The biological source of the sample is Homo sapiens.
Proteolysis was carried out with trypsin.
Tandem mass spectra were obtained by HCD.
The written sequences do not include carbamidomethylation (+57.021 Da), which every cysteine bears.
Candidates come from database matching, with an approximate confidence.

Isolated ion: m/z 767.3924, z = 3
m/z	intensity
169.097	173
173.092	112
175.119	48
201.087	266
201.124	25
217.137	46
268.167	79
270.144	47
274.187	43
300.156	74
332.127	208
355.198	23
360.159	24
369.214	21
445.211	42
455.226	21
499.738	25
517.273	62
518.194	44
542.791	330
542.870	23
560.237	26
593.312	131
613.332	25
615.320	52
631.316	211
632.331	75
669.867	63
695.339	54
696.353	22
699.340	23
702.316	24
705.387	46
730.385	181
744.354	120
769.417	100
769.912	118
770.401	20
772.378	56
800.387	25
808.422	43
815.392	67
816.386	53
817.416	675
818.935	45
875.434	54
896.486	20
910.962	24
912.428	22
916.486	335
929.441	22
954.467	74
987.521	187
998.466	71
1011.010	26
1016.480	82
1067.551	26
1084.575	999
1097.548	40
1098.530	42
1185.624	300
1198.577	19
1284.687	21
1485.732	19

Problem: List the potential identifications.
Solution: AEMIDALANSVTPAVSVNNEVR
Reliability: 0.99

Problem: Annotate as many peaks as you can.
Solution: y1+ = 175.119, y2+ = 274.187, y4+ = 517.273, y5+ = 631.316, y6+ = 730.385, y7+ = 817.416, y8+ = 916.486, y9+ = 987.521, y10+ = 1084.575, y10++ = 542.791, y11+ = 1185.624, y11++ = 593.312, y12+ = 1284.687, b2+ = 201.087, b3+ = 332.127, b4+ = 445.211, b5+ = 560.237, b7+ = 744.354, b8+ = 815.392, b9+ = 929.441, b10+ = 1016.480, y7-NH3+ = 800.387, y10-NH3+ = 1067.551, b10-H2O+ = 998.466, b12-H2O+ = 1198.577, a2+ = 173.092, int. PA = 169.097, int. VT = 201.124, int. PAV = 268.167, int. TPA = 270.144, int. IDA = 300.156, int. PAVS = 355.198, int. MID = 360.159, int. VTPA = 369.214

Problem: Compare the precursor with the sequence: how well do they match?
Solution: m/z (calc) = 767.3899; error = +3.3 ppm.

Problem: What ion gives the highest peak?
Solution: The peak at m/z 1084.575 is the ion y10+, which here means the last 10 residues (PAVSVNNEVR), charge 1+.

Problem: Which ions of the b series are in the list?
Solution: b2, b3, b4, b5, b7, b8, b9 and b10.